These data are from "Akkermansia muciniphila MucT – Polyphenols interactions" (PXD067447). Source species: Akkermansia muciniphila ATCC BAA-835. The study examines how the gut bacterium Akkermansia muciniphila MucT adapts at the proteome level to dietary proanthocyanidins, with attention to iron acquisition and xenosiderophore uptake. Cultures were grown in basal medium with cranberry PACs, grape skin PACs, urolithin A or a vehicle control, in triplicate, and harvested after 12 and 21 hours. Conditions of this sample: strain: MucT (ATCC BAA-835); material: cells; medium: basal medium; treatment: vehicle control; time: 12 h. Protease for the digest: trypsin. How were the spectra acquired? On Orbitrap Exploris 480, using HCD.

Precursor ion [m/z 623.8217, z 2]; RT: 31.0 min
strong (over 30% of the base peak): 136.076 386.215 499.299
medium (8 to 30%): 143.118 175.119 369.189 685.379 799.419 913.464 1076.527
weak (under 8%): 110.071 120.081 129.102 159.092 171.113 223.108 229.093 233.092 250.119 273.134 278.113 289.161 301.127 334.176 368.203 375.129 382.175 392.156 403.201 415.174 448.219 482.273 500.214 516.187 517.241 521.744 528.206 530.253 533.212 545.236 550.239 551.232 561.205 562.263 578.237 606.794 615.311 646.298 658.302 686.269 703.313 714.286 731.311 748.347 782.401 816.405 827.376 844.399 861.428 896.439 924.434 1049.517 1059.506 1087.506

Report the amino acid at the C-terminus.
Arginine, symbol R.

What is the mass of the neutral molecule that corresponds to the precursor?
The neutral mass is 1245.629 Da, from (m/z − 1.00728) × 2.

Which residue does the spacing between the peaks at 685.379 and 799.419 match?
A difference of 114.040 is observed; it matches asparagine (N), residue mass 114.043.

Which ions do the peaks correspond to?
- y1 +R, 175.119
- y2 +N, 289.161
- y3 +P, 386.215
- y4 +I, 499.299
- y5 +W, 685.379
- y6 +N, 799.419
- y7 +N, 913.464
- y8 +Y, 1076.527
- b2 +GL, 171.113
- b3 +Y, 334.176
- b4 +N, 448.219
- b5 +N, 562.263
- b6 +W, 748.347
- b7 +I, 861.428
- y3-H2O, 368.203
- y3-NH3, 369.189
- y4-NH3, 482.273
- y6-NH3, 782.401
- y7-NH3, 896.439
- y8-NH3, 1059.506
- y8-NH3²⁺, 530.253
- b5-NH3, 545.236
- b6-NH3, 731.311
- b7-NH3, 844.399
- a2, 143.118
- precursor-NH3²⁺, 615.311
- internal NN, 229.093
- internal YN-CO, 250.119
- internal NW-CO, 273.134
- internal YN, 278.113
- internal NW, 301.127
- internal YNN, 392.156
- internal NNW, 415.174
- internal YNNW, 578.237
- imm(Y), 136.076
- imm(W), 159.092

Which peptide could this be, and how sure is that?
GLYNNWIPNR
Chance of being right: 99%

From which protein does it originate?
Beta-hexosaminidase Amuc_2136 (Amuc_2136, B2UPR7), residues 506 to 515.

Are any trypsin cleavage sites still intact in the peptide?
Missed sites: 0.